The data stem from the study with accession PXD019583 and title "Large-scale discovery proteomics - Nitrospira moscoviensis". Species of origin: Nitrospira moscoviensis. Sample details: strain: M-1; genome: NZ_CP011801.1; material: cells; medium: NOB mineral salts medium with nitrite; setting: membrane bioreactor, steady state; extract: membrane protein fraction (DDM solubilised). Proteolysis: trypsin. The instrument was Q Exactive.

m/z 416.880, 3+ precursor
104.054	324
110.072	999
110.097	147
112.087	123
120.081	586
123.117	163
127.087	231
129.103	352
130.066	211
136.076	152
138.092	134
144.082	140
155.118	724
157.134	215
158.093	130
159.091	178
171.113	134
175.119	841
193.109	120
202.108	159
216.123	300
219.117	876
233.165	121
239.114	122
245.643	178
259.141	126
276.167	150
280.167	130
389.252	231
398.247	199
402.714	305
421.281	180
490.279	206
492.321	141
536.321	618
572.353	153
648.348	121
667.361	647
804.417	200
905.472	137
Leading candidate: M[+15.9949]VPTHMFLTR, confident, 99%
PTMs: oxidation on M1
Chemical formula: C55H89N15O14S2
Matched intensity: 58%
Bonds covered: 7 of 9
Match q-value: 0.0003
Protein match: Pyruvoyl-dependent arginine decarboxylase AaxB (pdaD, A0A0K2GIA2)
Protein positions: 1-10
Protein's organism: Nitrospira moscoviensis
Measured neutral mass: 1247.618 Da
Ion assignments:
175.119	y1
276.167	y2
389.252	y3
536.321	y4
667.361	y5
804.417	y6
402.714	y6++
905.472	y7
158.093	y1-NH3
259.141	y2-NH3
280.167	b3-CH4SO
219.117	a2
239.114	int TH
104.054	imm. M
110.072	imm. H
112.087	imm. R-NH3
120.081	imm. F